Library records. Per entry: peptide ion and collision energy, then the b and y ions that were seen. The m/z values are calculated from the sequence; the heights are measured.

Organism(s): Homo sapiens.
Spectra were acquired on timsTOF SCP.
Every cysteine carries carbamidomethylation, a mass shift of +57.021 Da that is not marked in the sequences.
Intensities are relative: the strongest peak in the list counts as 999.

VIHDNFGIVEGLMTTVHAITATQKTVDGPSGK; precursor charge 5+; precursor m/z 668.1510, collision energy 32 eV
445.241 : 450 y(5)+
448.735 : 607 b(8)++
465.246 : 350 b(4)+
498.269 : 570 b(9)++
508.772 : 717 y(10)++
560.267 : 377 y(6)+
579.289 : 288 b(5)+
594.815 : 523 y(12)++
659.336 : 387 y(7)+
701.880 : 565 y(14)++
726.357 : 424 b(6)+
737.399 : 319 y(15)++
760.384 : 732 y(8)+
783.378 : 999 b(7)+
805.928 : 199 y(16)++
814.411 : 879 b(15)++
855.463 : 821 y(17)++
888.479 : 282 y(9)+
896.462 : 617 b(8)+
905.987 : 622 y(18)++
967.993 : 47 b(18)++
995.531 : 204 b(9)+
1107.083 : 345 y(22)++
1181.595 : 157 b(11)+
1473.791 : 361 y(15)+

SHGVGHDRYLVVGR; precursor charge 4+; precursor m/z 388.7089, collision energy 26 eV
225.098 : 261 b(2)+
232.140 : 208 y(2)+
282.120 : 159 b(3)+
288.138 : 313 b(6)++
331.209 : 639 y(3)+
345.651 : 287 b(7)++
381.188 : 254 b(4)+
423.702 : 419 b(8)++
430.277 : 999 y(4)+
431.767 : 112 y(7)++
438.210 : 142 b(5)+
489.280 : 712 y(8)++
505.234 : 260 b(9)++
543.361 : 236 y(5)+
557.809 : 228 y(9)++
561.776 : 260 b(10)++
575.268 : 128 b(6)+
586.320 : 503 y(10)++
611.310 : 263 b(11)++
664.365 : 151 y(12)++
706.425 : 289 y(6)+
846.397 : 171 b(8)+
1009.460 : 181 b(9)+

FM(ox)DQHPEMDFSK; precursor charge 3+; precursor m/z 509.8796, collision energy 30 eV
295.111 : 539 b(2)+
381.213 : 390 y(3)+
386.658 : 785 b(6)++
410.138 : 545 b(3)+
427.192 : 999 y(7)++
495.721 : 475 y(8)++
496.240 : 796 y(4)+
538.197 : 369 b(4)+
559.750 : 711 y(9)++
574.213 : 454 b(9)++
617.264 : 465 y(10)++
627.281 : 443 y(5)+
675.255 : 599 b(5)+
690.782 : 716 y(11)++
691.263 : 481 b(11)++
756.323 : 433 y(6)+
853.376 : 411 y(7)+
990.435 : 630 y(8)+
1147.418 : 235 b(9)+
1294.487 : 513 b(10)+

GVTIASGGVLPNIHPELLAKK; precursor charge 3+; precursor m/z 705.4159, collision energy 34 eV
258.145 : 497 b(3)+
371.229 : 359 b(4)+
442.266 : 328 b(5)+
529.298 : 476 b(6)+
572.413 : 374 y(5)+
630.377 : 466 y(11)++
686.919 : 999 y(12)++
707.396 : 599 b(15)++
736.453 : 543 y(13)++
742.409 : 507 b(9)+
764.964 : 942 y(14)++
793.475 : 604 y(15)++
798.508 : 210 y(7)+
828.459 : 620 b(17)++
836.991 : 307 y(16)++
872.509 : 425 y(17)++
929.051 : 420 y(18)++
1066.589 : 420 b(12)+
1259.747 : 102 y(11)+